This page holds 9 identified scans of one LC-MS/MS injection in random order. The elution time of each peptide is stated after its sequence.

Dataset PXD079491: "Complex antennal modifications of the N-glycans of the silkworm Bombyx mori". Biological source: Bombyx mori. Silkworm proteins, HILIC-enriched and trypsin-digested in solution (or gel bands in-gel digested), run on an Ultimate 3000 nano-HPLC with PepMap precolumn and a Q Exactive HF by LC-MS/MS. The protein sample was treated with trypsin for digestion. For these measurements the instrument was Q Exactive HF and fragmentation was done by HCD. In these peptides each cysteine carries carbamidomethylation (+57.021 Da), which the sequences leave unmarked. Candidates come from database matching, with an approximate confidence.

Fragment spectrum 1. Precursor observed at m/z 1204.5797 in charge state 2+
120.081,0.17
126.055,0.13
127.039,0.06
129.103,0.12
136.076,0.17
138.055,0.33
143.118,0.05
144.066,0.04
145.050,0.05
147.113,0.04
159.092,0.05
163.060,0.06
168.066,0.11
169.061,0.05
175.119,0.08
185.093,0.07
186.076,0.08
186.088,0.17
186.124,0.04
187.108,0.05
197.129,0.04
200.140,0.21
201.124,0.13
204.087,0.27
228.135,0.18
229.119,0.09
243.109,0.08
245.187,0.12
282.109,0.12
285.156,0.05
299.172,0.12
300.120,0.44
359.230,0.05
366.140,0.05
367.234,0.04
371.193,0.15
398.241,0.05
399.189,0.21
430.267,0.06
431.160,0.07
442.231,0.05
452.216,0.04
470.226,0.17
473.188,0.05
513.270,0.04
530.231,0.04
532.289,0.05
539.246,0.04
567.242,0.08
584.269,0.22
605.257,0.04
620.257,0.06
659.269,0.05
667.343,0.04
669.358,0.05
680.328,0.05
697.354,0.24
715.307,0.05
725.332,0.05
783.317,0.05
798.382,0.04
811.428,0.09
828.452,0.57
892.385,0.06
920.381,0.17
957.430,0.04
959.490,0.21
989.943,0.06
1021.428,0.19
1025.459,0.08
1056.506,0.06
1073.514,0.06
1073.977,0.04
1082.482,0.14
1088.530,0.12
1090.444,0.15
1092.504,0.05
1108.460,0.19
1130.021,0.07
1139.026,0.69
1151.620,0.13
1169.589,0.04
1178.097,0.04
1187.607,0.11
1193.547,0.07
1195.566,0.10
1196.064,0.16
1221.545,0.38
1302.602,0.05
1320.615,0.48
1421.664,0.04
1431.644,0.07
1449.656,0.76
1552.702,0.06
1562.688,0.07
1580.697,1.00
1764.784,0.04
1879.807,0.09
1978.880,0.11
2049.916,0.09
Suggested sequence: DIEDFYHTSIVEMPSDVANLI
Estimated confidence: very strong
Assigned peaks:
1580.70  b13
1449.66  b12
1139.03  b20++
828.45  y8
1320.62  b11
300.12  internal-PSD
1221.55  b10
584.27  internal-PSDVAN
200.14  internal-NL-CO
959.49  y9
399.19  internal-PSDV
1021.43  b8
1108.46  b9
228.14  internal-NL
136.08  imm. Y
186.09  internal-AN
470.23  internal-PSDVA
120.08  imm. F
920.38  b7
1196.06  parent-NH3++
1090.44  b9-H2O
1082.48  b19++
201.12  a2
1088.53  y10
282.11  internal-PSD-H2O
299.17  internal-ANL
245.19  y2
1187.61  y11
1978.88  b17
1195.57  parent-H2O++
229.12  b2
1879.81  b16
811.43  y8-NH3
2049.92  b18
1025.46  b18++
1193.55  a10
431.16  internal-MPSD
185.09  internal-PS
1130.02  b20-H2O++
1562.69  b13-H2O
1431.64  b12-H2O
1552.70  a13
620.26  b5
892.39  a7
430.27  y4
989.94  b17++
359.23  y3
725.33  b12++
1302.60  b11-H2O
783.32  b6
473.19  b4
398.24  internal-VANL
285.16  internal-VAN
1764.78  b15
1169.59  y11-H2O
1073.98  b19-NH3++
1421.66  a12
Retention time: 213.2 min

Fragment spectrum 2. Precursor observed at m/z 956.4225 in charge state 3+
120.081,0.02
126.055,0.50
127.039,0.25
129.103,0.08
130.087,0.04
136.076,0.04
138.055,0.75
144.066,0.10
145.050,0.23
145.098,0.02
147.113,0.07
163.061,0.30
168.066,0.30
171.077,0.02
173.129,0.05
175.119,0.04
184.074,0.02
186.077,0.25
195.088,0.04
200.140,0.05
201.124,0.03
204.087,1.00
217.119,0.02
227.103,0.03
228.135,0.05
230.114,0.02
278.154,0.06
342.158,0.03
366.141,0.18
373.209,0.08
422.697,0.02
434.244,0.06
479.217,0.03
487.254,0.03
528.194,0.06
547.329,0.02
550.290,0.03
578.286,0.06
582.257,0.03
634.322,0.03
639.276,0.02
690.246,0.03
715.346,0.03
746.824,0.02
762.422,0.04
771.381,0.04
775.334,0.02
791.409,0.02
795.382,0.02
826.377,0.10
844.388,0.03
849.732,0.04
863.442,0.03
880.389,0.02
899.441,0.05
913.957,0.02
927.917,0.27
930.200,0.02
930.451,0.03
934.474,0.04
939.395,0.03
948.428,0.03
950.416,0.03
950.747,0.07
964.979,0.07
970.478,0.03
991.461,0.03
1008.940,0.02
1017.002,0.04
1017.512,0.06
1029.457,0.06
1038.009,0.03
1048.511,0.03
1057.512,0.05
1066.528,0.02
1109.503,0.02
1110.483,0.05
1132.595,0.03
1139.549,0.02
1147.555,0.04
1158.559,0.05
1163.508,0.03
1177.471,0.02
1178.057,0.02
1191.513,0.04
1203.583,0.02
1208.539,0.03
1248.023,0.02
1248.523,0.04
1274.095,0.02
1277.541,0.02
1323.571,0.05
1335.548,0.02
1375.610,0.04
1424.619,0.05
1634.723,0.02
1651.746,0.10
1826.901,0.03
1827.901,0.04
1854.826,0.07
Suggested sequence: HGFHVHEFGDNTNGCTSAGAHFNPEK
Estimated confidence: very strong
Assigned peaks:
826.38  b7-H2O
129.10  y1-H2O
373.21  y3
147.11  y1
950.75  parent-NH3+++
578.29  b5
1057.51  y10
899.44  y8
1158.56  y11
1375.61  y13
195.09  b2
1248.52  b23++ 13C
130.09  y1-NH3
771.38  y6
844.39  b7
715.35  b6
950.42  parent-H2O+++
487.25  y4
1163.51  b10
970.48  y9
342.16  b3
550.29  a5
582.26  b10++
479.22  b4
634.32  y5
991.46  b8
775.33  b14++
746.82  b13++
639.28  b11++
120.08  imm. F
1248.02  b23++
1277.54  b11
422.70  b7++
Retention time: 76.2 min

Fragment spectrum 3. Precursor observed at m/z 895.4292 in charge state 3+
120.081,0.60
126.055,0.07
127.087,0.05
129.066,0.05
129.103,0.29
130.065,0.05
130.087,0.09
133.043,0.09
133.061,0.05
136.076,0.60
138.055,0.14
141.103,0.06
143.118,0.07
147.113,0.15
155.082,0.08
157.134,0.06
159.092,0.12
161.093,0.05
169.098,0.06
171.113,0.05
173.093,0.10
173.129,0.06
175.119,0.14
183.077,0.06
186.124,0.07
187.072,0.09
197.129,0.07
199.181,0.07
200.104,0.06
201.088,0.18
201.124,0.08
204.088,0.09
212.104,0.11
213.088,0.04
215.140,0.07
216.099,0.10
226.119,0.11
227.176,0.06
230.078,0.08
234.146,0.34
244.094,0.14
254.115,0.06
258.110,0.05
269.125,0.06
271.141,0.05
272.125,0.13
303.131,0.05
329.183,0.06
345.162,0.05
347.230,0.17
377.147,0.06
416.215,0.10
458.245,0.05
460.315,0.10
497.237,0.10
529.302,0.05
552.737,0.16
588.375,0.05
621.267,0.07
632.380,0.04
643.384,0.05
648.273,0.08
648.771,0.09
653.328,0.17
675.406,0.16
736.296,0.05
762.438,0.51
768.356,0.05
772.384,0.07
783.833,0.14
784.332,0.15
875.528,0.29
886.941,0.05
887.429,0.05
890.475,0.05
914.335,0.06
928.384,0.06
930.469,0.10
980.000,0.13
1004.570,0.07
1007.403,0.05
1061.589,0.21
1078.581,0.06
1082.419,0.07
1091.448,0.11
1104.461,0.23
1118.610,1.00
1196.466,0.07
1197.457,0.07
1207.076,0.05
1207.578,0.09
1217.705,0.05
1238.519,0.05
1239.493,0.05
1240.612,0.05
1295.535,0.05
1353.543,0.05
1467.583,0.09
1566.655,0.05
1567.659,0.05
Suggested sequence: EAAPNGIDCYFDNVGGEISSQIISK
Estimated confidence: very strong
Assigned peaks:
1118.61  y11
136.08  imm. Y
120.08  imm. F
762.44  y7
234.15  y2
875.53  y8
129.10  y1-H2O
1061.59  y10
201.09  b2
653.33  b7
347.23  y3
675.41  y6
147.11  y1
244.09  internal-GGE
272.13  b3
1091.45  b10
212.10  internal-PN
460.32  y4
216.10  internal-SQ
416.22  internal-ISSQ
497.24  internal-PNGID
173.09  a2
130.09  y1-NH3
1467.58  b13
133.04  imm. C(cam)
1207.58  y22++ 13C
187.07  internal-GE
201.12  internal-IS
230.08  internal-DN
1004.57  y9
143.12  internal-GI-CO
199.18  internal-II-CO
169.10  internal-AP
183.08  b2-H2O
377.15  internal-FDN
173.13  internal-IS-CO
928.38  b9
254.12  b3-H2O
329.18  internal-SQI
141.10  internal-AP-CO
227.18  internal-II
269.13  internal-PNG
1567.66  b14 13C
1353.54  b12
1238.52  b11
1566.66  b14
271.14  internal-NVG
588.38  y5
171.11  internal-GI
1207.08  y22++
768.36  b8
303.13  internal-SSQ
Retention time: 178.6 min

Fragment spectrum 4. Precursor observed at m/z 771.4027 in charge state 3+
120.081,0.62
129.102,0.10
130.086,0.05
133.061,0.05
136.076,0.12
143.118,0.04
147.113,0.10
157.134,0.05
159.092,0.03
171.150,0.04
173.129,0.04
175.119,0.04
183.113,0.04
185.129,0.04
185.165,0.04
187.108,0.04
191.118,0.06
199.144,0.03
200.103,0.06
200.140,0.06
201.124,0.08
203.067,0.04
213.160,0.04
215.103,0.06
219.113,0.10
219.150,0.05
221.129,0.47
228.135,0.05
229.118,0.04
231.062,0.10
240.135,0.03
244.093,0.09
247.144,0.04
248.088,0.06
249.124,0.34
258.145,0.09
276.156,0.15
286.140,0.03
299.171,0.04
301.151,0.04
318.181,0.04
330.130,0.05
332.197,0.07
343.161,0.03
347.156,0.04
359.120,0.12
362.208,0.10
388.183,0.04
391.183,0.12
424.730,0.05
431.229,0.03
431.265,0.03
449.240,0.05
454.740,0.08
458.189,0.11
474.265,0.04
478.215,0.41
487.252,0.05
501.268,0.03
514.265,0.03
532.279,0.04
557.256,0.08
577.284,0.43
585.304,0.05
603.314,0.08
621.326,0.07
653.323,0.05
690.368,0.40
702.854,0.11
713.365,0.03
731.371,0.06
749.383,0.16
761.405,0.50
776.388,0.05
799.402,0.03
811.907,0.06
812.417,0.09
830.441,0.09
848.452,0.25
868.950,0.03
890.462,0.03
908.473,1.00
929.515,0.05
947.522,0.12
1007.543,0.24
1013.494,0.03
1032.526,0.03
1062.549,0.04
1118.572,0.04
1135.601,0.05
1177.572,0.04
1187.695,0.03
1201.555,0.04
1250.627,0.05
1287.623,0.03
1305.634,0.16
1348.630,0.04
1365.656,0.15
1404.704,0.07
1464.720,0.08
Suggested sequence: TFLSTAQVVDDQVFAIVSDEK
Estimated confidence: very strong
Assigned peaks:
908.47  y8
120.08  imm. F
761.41  y7
221.13  a2
577.28  y5
478.22  y4
690.37  y6
249.12  b2
848.45  b8
1007.54  y9
749.38  b7
1305.63  b12
1365.66  y12
276.16  y2
359.12  internal-DDQ
391.18  y3
947.52  b9
458.19  internal-VDDQ
231.06  internal-DD
147.11  y1
362.21  b3
219.11  internal-FA
129.10  y1-H2O
258.15  y2-H2O
830.44  b8-H2O
244.09  internal-DQ
603.31  b6-H2O
201.12  internal-LS
1464.72  y13
454.74  y8++
621.33  b6
1404.70  b13
332.20  internal-FAI
215.10  internal-VD
191.12  internal-FA-CO
200.10  internal-AQ
200.14  internal-QV-CO
731.37  b7-H2O
219.15  internal-VF-CO
1250.63  y11
1135.60  y10
330.13  internal-VDD
449.24  b4
228.14  internal-QV
929.52  b9-H2O
157.13  internal-AI-CO
130.09  y1-NH3
203.07  internal-SD
532.28  b5-H2O
1177.57  b11
171.15  internal-VV-CO
1118.57  y10-NH3
183.11  internal-LS-H2O
1062.55  b10
247.14  internal-VF
388.18  internal-STAQ
318.18  internal-VFA
185.17  internal-IV-CO
173.13  internal-LS-CO
187.11  internal-VS
185.13  internal-AI
213.16  internal-IV
299.17  internal-AQV
301.15  internal-TAQ
1348.63  y12-NH3
431.27  internal-VFAI
890.46  y8-H2O
343.16  internal-DQV
1032.53  y19++
431.23  b4-H2O
199.14  internal-VV
1287.62  b12-H2O
Retention time: 221.4 min

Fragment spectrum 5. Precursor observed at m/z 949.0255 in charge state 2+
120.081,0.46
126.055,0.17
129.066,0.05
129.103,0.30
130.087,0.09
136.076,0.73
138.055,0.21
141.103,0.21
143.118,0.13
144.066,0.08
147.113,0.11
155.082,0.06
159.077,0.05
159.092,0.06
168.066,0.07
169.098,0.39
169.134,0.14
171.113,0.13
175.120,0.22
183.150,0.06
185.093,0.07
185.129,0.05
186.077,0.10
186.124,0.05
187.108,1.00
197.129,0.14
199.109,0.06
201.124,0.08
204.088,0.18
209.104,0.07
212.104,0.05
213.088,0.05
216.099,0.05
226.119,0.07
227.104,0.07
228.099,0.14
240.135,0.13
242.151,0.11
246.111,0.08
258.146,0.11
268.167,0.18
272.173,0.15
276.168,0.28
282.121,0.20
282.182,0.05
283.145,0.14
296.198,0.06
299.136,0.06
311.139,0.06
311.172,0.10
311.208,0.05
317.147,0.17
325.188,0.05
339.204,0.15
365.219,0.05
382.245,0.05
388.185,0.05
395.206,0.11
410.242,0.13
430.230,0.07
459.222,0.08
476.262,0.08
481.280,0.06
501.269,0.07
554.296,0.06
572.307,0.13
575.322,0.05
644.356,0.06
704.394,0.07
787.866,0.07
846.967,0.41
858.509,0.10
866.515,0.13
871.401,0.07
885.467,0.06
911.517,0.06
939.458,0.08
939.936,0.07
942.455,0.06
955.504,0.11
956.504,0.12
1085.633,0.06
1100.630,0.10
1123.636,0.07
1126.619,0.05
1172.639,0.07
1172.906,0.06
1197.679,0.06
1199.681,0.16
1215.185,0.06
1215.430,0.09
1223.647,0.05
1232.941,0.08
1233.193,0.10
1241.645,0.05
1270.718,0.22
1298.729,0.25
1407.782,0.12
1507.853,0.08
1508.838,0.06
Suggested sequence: VAAFTHANNIALVIADTR
Estimated confidence: very strong
Assigned peaks:
120.08  imm. F
276.17  y2
175.12  y1
1270.72  y12
1199.68  y11
171.11  b2
143.12  a2
1407.78  y13
242.15  b3
858.51  y8
704.39  y13++
1085.63  y10
1508.84  y14
1223.65  b12
575.32  y5
Retention time: 142.1 min

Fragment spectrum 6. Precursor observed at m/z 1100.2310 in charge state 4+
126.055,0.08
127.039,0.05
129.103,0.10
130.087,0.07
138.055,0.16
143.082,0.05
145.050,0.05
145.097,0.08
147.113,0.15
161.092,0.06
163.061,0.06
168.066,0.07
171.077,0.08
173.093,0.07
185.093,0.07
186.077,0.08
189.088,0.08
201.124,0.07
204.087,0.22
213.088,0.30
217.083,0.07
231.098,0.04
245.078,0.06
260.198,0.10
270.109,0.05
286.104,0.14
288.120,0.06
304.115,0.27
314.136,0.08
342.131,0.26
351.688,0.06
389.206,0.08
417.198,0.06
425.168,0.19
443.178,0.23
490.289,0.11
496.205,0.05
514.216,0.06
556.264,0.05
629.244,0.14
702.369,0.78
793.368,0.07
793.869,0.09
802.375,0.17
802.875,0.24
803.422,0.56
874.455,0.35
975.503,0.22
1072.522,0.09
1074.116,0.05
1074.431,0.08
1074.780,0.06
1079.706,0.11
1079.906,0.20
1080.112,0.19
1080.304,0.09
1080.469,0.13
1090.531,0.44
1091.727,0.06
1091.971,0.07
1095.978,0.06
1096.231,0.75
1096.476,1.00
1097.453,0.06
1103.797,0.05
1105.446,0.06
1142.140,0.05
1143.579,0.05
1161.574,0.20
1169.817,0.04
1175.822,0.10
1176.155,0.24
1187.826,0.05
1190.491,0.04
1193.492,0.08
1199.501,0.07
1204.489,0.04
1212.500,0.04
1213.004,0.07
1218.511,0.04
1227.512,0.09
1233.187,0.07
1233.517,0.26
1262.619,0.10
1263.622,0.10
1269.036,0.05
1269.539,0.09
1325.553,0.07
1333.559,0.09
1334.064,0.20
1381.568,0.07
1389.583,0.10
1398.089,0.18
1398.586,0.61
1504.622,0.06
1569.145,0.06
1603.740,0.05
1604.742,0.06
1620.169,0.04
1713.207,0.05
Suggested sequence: STDINEDDTNKTEDEEDKETNLEEPDETADTATPDTEIK
Estimated confidence: very strong
Assigned peaks:
702.37  y6
803.42  y7
1090.53  y10
874.46  y8
304.12  b3
342.13  internal-EPD
1233.52  b11
802.88  y15++ 13C
443.18  internal-PDET
975.50  y9
1161.57  y11
1334.06  b23++ 13C
1398.09  b24++
802.38  y15++
147.11  y1
629.24  internal-PDETAD
286.10  b3-H2O
490.29  y4
260.20  y2
129.10  y1-H2O
1263.62  y12 13C
1389.58  b24-NH3++
1262.62  y12
1269.54  b22++ 13C
1072.52  y10-H2O
1333.56  b23++
793.87  y15-H2O++ 13C
171.08  b2-H2O
314.14  internal-TPD
389.21  a4
189.09  b2
130.09  y1-NH3
1213.00  b21++ 13C
793.37  y15-H2O++
1604.74  y15 13C
351.69  y6++
417.20  b4
514.22  b5-NH3
288.12  internal-TAD
1095.98  parent-NH3++++
161.09  a2
1603.74  y15
1269.04  b22++
270.11  internal-TAD-H2O
556.26  internal-PDTEI
1212.50  b21++
Retention time: 82.5 min

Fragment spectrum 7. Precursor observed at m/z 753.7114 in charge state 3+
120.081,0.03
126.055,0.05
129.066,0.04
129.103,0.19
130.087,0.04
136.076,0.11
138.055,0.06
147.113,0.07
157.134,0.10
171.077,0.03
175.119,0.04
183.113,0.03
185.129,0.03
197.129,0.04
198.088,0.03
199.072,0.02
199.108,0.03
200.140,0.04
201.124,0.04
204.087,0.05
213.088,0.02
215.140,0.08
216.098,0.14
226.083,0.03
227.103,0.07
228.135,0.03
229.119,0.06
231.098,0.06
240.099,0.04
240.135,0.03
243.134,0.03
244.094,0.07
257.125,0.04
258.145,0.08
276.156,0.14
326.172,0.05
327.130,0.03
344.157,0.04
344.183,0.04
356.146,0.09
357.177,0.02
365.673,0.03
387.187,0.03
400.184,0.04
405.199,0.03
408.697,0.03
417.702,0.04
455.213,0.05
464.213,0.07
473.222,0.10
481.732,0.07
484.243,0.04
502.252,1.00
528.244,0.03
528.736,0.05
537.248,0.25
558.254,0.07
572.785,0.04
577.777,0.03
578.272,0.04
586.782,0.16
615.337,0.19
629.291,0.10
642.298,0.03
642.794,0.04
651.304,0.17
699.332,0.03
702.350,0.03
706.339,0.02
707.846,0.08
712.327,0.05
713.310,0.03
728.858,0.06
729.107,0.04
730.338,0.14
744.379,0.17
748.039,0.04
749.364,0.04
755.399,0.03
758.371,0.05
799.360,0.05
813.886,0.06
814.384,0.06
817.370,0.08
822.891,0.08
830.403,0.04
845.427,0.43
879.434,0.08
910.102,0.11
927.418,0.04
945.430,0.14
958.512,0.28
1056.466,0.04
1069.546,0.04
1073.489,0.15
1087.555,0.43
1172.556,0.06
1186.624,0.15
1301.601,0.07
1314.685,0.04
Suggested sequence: NEKGEATSQQVEITEIPEEK
Estimated confidence: very strong
Assigned peaks:
502.25  y4
845.43  y7
1087.56  y9
958.51  y8
537.25  b10++
129.10  y1-H2O
615.34  y5
651.30  b12++
744.38  y6
586.78  b11++
1073.49  b10
1186.62  y10
216.10  a2
730.34  b7
276.16  y2
945.43  b9
473.22  b9++
629.29  b6
356.15  internal-PEE
817.37  b8
258.15  y2-H2O
707.85  b13++
822.89  b15++
879.43  b16++
215.14  internal-IT
244.09  b2
1301.60  b12
558.25  b5
147.11  y1
227.10  internal-PE
464.21  b9-H2O++
229.12  internal-VE
814.38  b15-NH3++
1172.56  b11
231.10  internal-TE
813.89  b15-H2O++
326.17  internal-EIT-H2O
712.33  b7-H2O
799.36  b8-H2O
758.37  b14++
528.74  b10-NH3++
197.13  internal-IT-H2O
400.18  b8-H2O++
749.36  b14-H2O++
344.18  internal-EIT
344.16  internal-SQQ
257.13  internal-QQ
484.24  y4-H2O
201.12  internal-VE-CO
1314.69  y11
1069.55  y9-H2O
130.09  y1-NH3
578.27  b11-NH3++
642.79  b12-NH3++
1056.47  b10-NH3
200.14  internal-QV-CO
927.42  b9-H2O
387.19  y3-H2O
528.24  b10-H2O++
228.14  internal-QV
365.67  b7++
199.11  internal-PE-CO
226.08  b2-H2O
577.78  b11-H2O++
699.33  b13-NH3++
713.31  b7-NH3
243.13  internal-EI
642.30  b12-H2O++
405.20  y3
357.18  internal-QVE
213.09  internal-TE-H2O
Retention time: 88.5 min

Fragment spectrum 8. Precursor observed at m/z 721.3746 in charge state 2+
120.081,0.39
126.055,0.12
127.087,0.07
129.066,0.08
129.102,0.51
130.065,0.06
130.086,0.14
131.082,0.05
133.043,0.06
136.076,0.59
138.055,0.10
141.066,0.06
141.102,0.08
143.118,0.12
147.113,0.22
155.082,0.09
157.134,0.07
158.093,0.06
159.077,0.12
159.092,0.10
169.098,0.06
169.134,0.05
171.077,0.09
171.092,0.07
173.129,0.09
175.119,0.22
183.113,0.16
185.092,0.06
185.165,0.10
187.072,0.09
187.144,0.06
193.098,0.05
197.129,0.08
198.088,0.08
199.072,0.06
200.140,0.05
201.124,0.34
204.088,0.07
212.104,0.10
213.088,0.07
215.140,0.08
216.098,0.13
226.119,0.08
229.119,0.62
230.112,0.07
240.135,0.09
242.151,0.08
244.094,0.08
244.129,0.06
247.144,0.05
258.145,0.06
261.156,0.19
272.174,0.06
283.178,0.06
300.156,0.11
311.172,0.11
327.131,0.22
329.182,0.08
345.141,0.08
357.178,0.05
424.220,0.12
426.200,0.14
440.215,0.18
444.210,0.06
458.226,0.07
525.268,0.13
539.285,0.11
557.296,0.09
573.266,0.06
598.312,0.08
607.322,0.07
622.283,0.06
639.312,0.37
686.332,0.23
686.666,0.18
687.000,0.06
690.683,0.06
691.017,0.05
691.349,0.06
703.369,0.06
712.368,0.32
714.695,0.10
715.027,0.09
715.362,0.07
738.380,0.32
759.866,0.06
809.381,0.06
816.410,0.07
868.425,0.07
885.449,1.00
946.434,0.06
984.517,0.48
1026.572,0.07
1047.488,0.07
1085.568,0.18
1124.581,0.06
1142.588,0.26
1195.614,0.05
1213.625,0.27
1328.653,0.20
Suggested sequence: IDAGTVFVNTYNK
Estimated confidence: very strong
Assigned peaks:
885.45  y7
229.12  b2
136.08  imm. Y
129.10  y1-H2O
984.52  y8
120.08  imm. F
639.31  y5
201.12  a2
738.38  y6
712.37  parent-H2O++
1213.63  y11
1142.59  y10
147.11  y1
1328.65  y12
261.16  y2
440.22  b5-H2O
1085.57  y9
130.09  y1-NH3
525.27  y4
216.10  internal-NT
159.08  internal-GT
424.22  y3
300.16  b3
539.29  b6-H2O
212.10  internal-AGT-H2O
187.07  internal-DA
557.30  b6
240.14  internal-GTV-H2O
129.07  internal-AG
244.09  internal-DAG
198.09  internal-NT-H2O
345.14  internal-DAGT
329.18  a4
598.31  y11-H2O++
607.32  y11++
230.11  internal-AGT
458.23  b5
868.43  y7-NH3
244.13  y2-NH3
258.15  internal-GTV
1124.58  y10-H2O
622.28  y5-NH3
141.07  internal-GT-H2O
1195.61  y11-H2O
247.14  internal-VF
131.08  internal-GT-CO
357.18  b4
Retention time: 109.7 min

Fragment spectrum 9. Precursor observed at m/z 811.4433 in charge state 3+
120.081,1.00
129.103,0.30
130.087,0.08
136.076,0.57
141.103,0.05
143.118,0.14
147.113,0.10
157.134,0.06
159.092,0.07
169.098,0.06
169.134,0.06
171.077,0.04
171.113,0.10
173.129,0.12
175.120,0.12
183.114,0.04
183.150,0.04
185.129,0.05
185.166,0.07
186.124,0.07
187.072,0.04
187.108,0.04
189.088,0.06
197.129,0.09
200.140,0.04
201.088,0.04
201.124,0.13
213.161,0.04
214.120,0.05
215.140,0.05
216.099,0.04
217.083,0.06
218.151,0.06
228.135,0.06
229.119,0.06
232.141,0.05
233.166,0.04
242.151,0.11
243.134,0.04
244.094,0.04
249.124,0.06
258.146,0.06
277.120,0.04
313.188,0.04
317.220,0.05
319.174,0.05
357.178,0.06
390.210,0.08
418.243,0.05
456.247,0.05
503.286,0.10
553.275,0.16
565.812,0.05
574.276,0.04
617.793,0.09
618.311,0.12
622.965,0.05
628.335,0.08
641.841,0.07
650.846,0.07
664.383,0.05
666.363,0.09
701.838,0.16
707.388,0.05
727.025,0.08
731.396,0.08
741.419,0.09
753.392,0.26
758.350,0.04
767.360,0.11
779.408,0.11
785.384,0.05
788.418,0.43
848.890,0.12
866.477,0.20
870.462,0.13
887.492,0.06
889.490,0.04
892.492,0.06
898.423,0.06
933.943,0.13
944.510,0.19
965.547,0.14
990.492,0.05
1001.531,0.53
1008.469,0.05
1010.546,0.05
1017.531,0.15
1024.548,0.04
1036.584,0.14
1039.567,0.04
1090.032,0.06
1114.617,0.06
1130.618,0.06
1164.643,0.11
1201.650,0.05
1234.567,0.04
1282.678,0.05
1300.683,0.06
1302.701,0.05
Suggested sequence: LGADVTAIEFLTSIGGVGIDGEVAK
Estimated confidence: very strong
Assigned peaks:
120.08  imm. F
1001.53  y11
788.42  y8
129.10  y1-H2O
944.51  y10
1017.53  b10
143.12  a2
201.12  y2-NH3
870.46  b9
618.31  y6
242.15  b3
171.11  b2
147.11  y1
503.29  y5
197.13  internal-LT-H2O
741.42  b8
731.40  y7
130.09  y1-NH3
628.34  b7
1114.62  y12
218.15  y2
229.12  internal-ID
357.18  b4
1130.62  b11
157.13  internal-AI-CO
189.09  internal-TS
887.49  y9
258.15  internal-SIG
228.14  internal-IGG
249.12  internal-EF-CO
1300.68  b13-H2O
1201.65  y13
215.14  internal-LT
456.25  b5
317.22  y3
1302.70  y14
185.13  internal-AI
214.12  internal-GGV
171.08  internal-TS-H2O
277.12  internal-EF
244.09  internal-GAD
187.07  internal-AD
200.14  y2-H2O
243.13  internal-IE
Retention time: 218.8 min